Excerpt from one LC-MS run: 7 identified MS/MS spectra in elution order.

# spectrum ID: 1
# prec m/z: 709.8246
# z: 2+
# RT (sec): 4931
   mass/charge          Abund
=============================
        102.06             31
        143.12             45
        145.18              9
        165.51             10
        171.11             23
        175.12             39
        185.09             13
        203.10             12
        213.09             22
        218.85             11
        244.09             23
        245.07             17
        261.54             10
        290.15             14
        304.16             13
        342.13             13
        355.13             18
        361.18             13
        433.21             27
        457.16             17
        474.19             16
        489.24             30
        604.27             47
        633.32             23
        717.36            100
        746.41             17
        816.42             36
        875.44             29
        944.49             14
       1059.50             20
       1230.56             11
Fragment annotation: 102.06 a1; 175.12 y1; 203.10 a2; 213.09 b2-H2O; 244.09 internal-DQ; 290.15 y2; 342.13 b3-H2O; 361.18 y3; 457.16 b4-H2O; 474.19 internal-TEDQ; 489.24 y4; 604.27 y5; 717.36 y6; 816.42 y7; 944.49 y8; 1059.50 y9
Peptide call: ETEDQVLDQADR [very strong, 99%]

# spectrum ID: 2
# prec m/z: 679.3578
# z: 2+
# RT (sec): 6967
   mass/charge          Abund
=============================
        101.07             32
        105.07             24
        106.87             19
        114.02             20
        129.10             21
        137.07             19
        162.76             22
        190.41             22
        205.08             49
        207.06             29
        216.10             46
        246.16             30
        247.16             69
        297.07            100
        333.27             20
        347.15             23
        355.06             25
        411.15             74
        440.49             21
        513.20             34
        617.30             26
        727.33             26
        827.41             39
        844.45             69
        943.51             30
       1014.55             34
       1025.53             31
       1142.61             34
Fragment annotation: 101.07 imm(Q); 216.10 b2; 827.41 b8; 844.45 y7; 943.51 y8; 1014.55 y9; 1142.61 y10
Peptide call: SQQAVEAIENLR [strong, 90%]

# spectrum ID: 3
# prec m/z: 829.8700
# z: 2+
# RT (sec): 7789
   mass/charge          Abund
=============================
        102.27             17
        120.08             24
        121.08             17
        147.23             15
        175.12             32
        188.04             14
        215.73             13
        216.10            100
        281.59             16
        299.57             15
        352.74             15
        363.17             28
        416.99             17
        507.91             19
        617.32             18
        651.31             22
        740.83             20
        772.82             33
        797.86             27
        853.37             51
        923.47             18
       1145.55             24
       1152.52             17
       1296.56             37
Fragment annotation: 120.08 imm(F); 175.12 y1; 216.10 b2; 363.17 b3; 651.31 y5; 853.37 y7; 1145.55 y11-CH4SO; 1152.52 y10; 1296.56 y12
Peptide call: TNFSGADLSDTLM[+15.9949]DR [strong, 90%]

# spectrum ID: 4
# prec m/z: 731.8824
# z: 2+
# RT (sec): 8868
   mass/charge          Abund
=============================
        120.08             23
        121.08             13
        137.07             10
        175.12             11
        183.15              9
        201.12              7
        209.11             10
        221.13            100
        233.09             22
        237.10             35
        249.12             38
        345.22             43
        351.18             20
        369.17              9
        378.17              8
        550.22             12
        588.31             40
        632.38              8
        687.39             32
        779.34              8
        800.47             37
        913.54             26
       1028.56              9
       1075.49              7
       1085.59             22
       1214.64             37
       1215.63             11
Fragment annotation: 120.08 imm(F); 175.12 y1; 221.13 a2; 249.12 b2; 345.22 y3; 378.17 b3; 550.22 b5; 588.31 y6; 687.39 y7; 800.47 y8; 913.54 y9; 1028.56 y10; 1085.59 y11; 1214.64 y12
Peptide call: TFEGDILVGADGIR [very strong, 99%]

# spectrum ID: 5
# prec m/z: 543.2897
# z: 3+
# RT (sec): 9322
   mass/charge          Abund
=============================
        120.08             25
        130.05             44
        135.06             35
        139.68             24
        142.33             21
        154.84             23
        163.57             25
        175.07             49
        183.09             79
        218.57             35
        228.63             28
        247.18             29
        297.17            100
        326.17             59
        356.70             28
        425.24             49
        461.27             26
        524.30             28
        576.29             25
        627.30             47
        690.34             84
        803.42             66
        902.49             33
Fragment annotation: 175.07 a2; 326.17 internal-PLD; 425.24 internal-PLDV; 461.27 y5; 524.30 internal-PLDVV; 576.29 y6; 627.30 b6; 690.34 y7; 803.42 y8; 902.49 y9
Peptide call: DSPLDVVVINDTGGVK [strong, 90%]

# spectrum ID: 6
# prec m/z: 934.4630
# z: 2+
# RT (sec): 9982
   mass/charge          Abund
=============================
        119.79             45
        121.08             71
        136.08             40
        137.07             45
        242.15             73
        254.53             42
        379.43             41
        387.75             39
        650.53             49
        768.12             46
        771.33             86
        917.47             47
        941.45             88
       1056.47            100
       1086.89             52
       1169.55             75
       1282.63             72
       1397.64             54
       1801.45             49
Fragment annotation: 136.08 imm(Y); 242.15 b3; 771.33 y7; 941.45 y9; 1056.47 y10; 1169.55 y11; 1282.63 y12; 1397.64 y13
Peptide call: LAGAASDLLDGLSMYGGEK [strong, 90%]

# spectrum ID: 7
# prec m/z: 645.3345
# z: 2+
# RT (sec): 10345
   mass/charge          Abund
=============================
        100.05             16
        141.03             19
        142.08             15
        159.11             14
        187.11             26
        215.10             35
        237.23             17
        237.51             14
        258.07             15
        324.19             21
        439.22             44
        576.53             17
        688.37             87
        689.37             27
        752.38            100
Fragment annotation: 324.19 b3; 439.22 b4; 688.37 y6-CH4SO; 752.38 y6
Peptide call: [-17.0265]-QIVDVPSFM[+15.9949]VR [strong, 90%]

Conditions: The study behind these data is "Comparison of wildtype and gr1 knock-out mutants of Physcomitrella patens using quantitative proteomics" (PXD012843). The sample under study is from Physcomitrium patens. Experimental condition: material: protonema; treatment: low light; mixed genotypes: wild type background (plastid roGFP2 sensor line) and gr1 knockout. Protein digestion was performed with trypsin. Mass spectrometer Q Exactive, fragmentation HCD.